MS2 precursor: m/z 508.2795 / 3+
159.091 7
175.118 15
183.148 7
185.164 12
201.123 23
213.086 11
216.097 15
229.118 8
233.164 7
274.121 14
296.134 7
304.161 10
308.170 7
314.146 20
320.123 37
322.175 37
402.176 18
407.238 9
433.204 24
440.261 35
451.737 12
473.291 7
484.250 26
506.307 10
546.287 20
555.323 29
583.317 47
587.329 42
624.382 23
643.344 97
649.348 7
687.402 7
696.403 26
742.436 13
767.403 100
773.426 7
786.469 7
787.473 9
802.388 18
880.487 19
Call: (+57.02)-RLVEPDLPIEER [uncertain]; RLVE(+57.02)PDLPIEER [outside chance]
Observed mass: 1521.817 Da
Ions assigned, taking the likeliest candidate:
159.091 7 n/a
175.118 15 y1
183.148 7 n/a
185.164 12 n/a
201.123 23 internal VE-CO
213.086 11 internal PD
216.097 15 n/a
229.118 8 internal VE
233.164 7 n/a
274.121 14 n/a
296.134 7 n/a
304.161 10 y2
308.170 7 n/a
314.146 20 n/a
320.123 37 n/a
322.175 37 y5^2
402.176 18 n/a
407.238 9 n/a
433.204 24 y3
440.261 35 n/a
451.737 12 n/a
473.291 7 n/a
484.250 26 n/a
506.307 10 n/a
546.287 20 y4
555.323 29 b4
583.317 47 n/a
587.329 42 n/a
624.382 23 n/a
643.344 97 y5
649.348 7 n/a
687.402 7 n/a
696.403 26 n/a
742.436 13 n/a
767.403 100 b6
773.426 7 n/a
786.469 7 n/a
787.473 9 n/a
802.388 18 n/a
880.487 19 b7

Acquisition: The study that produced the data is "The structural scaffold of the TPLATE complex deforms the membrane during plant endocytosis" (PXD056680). The sample under study is from Arabidopsis thaliana. Proteolytic enzyme: trypsin.